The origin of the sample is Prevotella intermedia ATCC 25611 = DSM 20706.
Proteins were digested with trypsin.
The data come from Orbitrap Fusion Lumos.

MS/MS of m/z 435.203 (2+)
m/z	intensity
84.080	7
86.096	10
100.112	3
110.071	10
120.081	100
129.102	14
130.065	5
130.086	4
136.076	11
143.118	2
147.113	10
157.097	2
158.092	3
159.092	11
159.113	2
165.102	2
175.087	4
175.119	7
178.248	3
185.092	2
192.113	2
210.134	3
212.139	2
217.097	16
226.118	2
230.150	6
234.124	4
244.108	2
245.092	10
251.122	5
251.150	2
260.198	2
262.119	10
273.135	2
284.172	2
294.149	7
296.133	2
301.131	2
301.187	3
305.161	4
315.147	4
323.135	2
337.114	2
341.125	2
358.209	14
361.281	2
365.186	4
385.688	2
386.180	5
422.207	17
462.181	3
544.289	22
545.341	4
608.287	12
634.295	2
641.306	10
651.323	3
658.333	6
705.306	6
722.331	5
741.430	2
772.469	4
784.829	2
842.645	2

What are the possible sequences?
FNWGAM[Oxidation]K
Conf.: confident
Alternative assignments: none found

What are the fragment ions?
84.080 [imm. K-NH3]; 120.081 [imm. F]; 129.102 [y1-H2O]; 130.086 [y1-NH3]; 147.113 [y1]; 159.092 [imm. W]; 230.150 [y2-CH4SO]; 234.124 [a2]; 244.108 [b2-H2O]; 245.092 [b2-NH3]; 262.119 [b2]; 273.135 [int(NW-CO)]; 294.149 [y2]; 296.133 [y5-NH3 2+]; 301.131 [int(NW)]; 301.187 [y3-CH4SO]; 315.147 [int(WGA)]; 358.209 [y4-CH4SO]; 365.186 [y3]; 422.207 [y4]; 462.181 [int(WGAM[Oxidation])]; 544.289 [y5-CH4SO]; 608.287 [y5]; 658.333 [y6-CH4SO]; 705.306 [y6-NH3]; 722.331 [y6]

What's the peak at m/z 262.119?
Assignment for m/z 262.119: b2, i.e. the first 2 residues (FN), charge 1+.

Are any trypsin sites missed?
No, none.

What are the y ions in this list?
y1, y2, y3, y4, y5 and y6.

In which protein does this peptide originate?
Peptidase (CTM50_07805, A0A246EVP6), residues 210 to 216 (not unique: other genes encoding it, 11).